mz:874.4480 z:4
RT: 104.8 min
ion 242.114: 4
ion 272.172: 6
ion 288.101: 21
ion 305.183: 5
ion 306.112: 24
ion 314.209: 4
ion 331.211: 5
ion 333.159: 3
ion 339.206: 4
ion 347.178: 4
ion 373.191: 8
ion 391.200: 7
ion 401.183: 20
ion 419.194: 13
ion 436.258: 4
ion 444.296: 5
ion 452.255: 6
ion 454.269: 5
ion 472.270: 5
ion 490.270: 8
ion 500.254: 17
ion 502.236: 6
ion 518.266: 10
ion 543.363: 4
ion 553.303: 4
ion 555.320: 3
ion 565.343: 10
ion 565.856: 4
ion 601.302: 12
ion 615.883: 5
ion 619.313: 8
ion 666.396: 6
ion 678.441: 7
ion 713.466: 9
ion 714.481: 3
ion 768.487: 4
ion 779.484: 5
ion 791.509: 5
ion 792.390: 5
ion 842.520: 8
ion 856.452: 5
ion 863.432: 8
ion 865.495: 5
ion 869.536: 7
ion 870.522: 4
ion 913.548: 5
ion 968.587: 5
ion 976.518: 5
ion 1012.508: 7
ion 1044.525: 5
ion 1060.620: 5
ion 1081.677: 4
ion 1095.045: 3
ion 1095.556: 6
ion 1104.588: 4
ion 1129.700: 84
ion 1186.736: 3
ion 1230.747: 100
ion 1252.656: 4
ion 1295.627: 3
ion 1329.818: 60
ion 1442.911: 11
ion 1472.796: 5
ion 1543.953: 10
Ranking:
1. GLSEGVEALFYEPFQGAVQGPEEFAEGLVIGVR, 90%
Elemental formula: C160H240N38O50
Calculated monoisotopic mass: 3493.7406 Da
Precursor mass error: +6.4 ppm
Matched intensity: 8%
Bond coverage: 10 of 32
Protein match: Intermembrane lipid transfer protein VPS13C (VPS13C, Q709C8)
Location: 3432-3464
Taxon: Homo sapiens
Order taken from the database: G1-L9, F10-E12, P13-Q19, G20-E23, G27-L28, G31-R33
Peaks accounted for:
y3	331.211
y4	444.296
y5	543.363
y7	713.466
y8	842.520
y9	913.548
y10	1060.620
y14	1472.796
b9	856.452
b12	1295.627

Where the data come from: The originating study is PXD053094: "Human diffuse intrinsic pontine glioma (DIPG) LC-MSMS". The specimen is from Homo sapiens. Experimental condition: material: anti-Flag immunoprecipitate from whole-cell lysate; extract: Flag affinity pull-down, SDS-PAGE gel bands. Proteins were proteolysed with trypsin. The measurements used Q Exactive HF as the mass spectrometer and HCD for fragmentation.